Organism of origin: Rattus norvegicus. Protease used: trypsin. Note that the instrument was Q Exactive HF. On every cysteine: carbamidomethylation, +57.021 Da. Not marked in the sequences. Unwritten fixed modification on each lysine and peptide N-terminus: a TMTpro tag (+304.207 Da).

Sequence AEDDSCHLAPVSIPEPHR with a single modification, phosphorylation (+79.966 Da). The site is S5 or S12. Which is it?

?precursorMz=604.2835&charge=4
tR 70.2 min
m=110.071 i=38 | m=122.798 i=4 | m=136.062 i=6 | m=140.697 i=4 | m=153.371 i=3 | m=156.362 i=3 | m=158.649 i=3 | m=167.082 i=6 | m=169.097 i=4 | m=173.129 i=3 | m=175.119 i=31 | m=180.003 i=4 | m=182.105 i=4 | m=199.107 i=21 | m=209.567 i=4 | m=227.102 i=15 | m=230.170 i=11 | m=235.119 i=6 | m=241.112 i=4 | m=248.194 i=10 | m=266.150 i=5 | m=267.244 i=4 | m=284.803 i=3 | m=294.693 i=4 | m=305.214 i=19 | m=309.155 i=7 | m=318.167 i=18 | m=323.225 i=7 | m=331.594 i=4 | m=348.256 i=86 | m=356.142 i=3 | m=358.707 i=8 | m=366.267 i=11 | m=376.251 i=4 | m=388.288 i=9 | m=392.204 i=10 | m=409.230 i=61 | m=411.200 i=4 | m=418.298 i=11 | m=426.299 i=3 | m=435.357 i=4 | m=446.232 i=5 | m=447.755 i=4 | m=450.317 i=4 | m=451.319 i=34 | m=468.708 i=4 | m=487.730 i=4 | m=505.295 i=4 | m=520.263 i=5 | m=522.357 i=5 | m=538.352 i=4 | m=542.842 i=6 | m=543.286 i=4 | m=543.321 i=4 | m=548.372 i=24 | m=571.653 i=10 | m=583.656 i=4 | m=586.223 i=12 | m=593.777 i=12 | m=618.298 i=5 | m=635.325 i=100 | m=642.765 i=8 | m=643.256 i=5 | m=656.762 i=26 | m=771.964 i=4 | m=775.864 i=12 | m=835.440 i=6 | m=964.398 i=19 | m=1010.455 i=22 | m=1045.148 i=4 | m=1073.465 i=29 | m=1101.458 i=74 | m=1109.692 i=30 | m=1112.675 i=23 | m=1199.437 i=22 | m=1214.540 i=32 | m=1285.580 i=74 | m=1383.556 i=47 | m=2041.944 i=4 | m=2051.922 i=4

S5, not S12, is consistent with b8++ at 656.762, b7 at 1199.437 and b9 at 1383.556. The modification is on S5: AEDDS(ph)CHLAPVSIPEPHR.

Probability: 0.99
Ions assigned: [(110.071, "imm. H"), (169.097, "internal AP"), (175.119, "y1"), (199.107, "internal PE-CO"), (227.102, "internal PE"), (235.119, "internal PH"), (305.214, "tag ion"), (318.167, "y5++"), (348.256, "a1"), (376.251, "b1"), (392.204, "y3-NH3"), (409.230, "y3"), (505.295, "b2"), (520.263, "y4-H2O"), (543.286, "y10-NH3++"), (618.298, "y5-NH3"), (635.325, "y5"), (656.762, "b8++"), (835.440, "y7"), (964.398, "b6-H3PO4"), (1101.458, "b7-H3PO4"), (1199.437, "b7"), (1214.540, "b8-H3PO4"), (1285.580, "b9-H3PO4"), (1383.556, "b9")]